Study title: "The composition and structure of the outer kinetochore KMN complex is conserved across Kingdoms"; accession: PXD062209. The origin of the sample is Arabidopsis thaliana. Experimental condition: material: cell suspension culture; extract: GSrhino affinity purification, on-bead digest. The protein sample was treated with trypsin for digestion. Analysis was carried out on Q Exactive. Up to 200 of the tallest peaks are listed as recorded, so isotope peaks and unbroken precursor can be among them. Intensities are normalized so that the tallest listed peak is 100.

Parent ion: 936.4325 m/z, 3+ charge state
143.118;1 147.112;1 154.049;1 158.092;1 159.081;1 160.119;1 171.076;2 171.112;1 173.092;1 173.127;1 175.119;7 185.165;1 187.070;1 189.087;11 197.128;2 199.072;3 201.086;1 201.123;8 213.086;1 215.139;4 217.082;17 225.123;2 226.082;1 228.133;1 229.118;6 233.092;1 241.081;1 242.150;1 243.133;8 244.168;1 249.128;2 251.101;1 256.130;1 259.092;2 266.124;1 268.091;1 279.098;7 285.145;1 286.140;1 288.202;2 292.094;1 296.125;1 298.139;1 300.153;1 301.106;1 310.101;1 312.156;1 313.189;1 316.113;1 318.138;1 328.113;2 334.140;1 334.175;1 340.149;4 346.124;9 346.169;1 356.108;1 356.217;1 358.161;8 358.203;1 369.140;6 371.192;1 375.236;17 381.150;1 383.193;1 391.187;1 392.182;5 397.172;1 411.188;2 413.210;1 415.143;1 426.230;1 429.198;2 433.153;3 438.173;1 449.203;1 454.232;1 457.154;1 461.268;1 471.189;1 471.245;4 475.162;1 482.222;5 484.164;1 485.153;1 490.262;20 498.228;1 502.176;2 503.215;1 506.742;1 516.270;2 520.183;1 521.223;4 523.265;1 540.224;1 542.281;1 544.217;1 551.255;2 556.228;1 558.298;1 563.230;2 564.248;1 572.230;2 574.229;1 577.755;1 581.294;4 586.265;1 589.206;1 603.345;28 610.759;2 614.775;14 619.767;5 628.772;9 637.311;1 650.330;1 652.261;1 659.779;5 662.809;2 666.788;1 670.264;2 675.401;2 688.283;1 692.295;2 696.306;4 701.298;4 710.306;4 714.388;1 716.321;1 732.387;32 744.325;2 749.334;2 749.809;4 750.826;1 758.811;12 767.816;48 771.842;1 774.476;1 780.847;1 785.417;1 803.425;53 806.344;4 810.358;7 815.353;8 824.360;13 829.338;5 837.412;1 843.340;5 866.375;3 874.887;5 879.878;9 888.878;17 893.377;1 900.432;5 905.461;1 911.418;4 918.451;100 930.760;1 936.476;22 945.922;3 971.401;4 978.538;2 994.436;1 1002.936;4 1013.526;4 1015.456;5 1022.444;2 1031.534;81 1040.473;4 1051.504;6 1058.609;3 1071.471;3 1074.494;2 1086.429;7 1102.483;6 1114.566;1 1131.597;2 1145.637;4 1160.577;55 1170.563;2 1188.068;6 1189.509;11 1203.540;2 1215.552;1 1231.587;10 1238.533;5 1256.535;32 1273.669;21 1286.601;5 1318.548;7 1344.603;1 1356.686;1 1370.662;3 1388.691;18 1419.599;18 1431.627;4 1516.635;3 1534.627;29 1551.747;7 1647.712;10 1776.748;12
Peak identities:
175.119: y1
288.202: y2
375.236: y3
490.262: y4
603.345: y5
732.387: y6
803.425: y7
918.451: y8
1031.534: y9
516.270: y9 2+
1160.577: y10
1273.669: y11
1388.691: y12
1551.747: y13
1051.504: y18 2+
1188.068: y21 2+
1231.587: y22 2+
217.082: b2
346.124: b3
433.153: b4
520.183: b5
843.340: b8
971.401: b9
1086.429: b10
572.230: b11 2+
1256.535: b12
628.772: b12 2+
1419.599: b13
710.306: b13 2+
1534.627: b14
767.816: b14 2+
1647.712: b15
824.360: b15 2+
1776.748: b16
888.878: b16 2+
1002.936: b18 2+
158.092: y1-NH3
358.203: y3-NH3
785.417: y7-H2O
1013.526: y9-H2O
199.072: b2-H2O
328.113: b3-H2O
415.143: b4-H2O
502.176: b5-H2O
589.206: b6-H2O
688.283: b7-H2O
563.230: b11-H2O 2+
1238.533: b12-H2O
619.767: b12-H2O 2+
701.298: b13-H2O 2+
758.811: b14-H2O 2+
815.353: b15-H2O 2+
879.878: b16-H2O 2+
189.087: a2
930.760: parent-NH3 3+
143.118: int GL-CO
171.112: int GL
173.092: int AE-CO
173.127: int SL-CO
187.070: int DA
201.086: int AE
201.123: int SL
215.139: int LE-CO
225.123: int LE-H2O
229.118: int DL
241.081: int EE-H2O
243.133: int LE
251.101: int YD-CO
259.092: int EE
266.124: int HQ
279.098: int YD
286.140: int DGL
300.153: int LDA
316.113: int DAE
334.175: int GLY
340.149: int DLE-H2O
356.217: int LEL
358.161: int DLE
381.150: int HQD
392.182: int LYD
429.198: int ELDA
438.173: int HQDG
449.203: int DGLY
471.245: int DLEL
521.223: int YDLE
Putative peptide: SEESSSVHQDGLYDLELDAELDSLR
Match probability: 0.99
Modifications: none
Precursor error: -0.9 ppm
Backbone bonds with an ion: 22 of 24
From protein: Protein MIS12 homolog (MIS12, Q2V0Z5)
Protein positions: 102-126
Taxon: Arabidopsis thaliana
Residues the ladder does not order: S1-E2, S6-V7